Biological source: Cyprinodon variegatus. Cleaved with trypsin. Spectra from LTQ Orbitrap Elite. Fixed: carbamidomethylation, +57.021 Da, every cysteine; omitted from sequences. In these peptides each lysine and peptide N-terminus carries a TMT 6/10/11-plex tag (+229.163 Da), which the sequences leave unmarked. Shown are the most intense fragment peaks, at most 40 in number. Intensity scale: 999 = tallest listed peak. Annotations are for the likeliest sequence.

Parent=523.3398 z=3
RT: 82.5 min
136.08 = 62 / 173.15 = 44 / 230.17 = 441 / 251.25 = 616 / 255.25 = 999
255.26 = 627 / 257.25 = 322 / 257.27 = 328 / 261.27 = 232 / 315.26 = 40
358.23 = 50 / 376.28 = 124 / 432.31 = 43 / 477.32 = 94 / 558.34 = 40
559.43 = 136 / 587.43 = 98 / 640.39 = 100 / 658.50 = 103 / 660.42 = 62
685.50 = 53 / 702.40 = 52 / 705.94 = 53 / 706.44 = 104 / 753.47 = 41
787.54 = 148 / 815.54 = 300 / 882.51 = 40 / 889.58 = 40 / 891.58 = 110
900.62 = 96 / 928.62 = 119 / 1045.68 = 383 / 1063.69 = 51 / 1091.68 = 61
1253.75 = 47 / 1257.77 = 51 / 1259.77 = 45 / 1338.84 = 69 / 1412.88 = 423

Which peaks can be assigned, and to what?
376.28 y1 +K | 477.32 y2 +T | 640.39 y3 +Y | 753.47 y4 +L | 882.51 y5 +E | 587.43 b1 +K | 815.54 b3 +VE | 928.62 b4 +L | 1091.68 b5 +Y | 559.43 a1 | 658.50 a2 | 787.54 a3 | 1063.69 a5 | 136.08 immonium Y | 230.17 whole tag

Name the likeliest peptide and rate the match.
  KVELYTK - almost certain

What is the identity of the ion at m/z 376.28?
m/z 376.28 is due to y1, that is, the last residue (K), charge 1+.

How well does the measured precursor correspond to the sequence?
By calculation the m/z is 523.3391, which means an error of +1.4 ppm.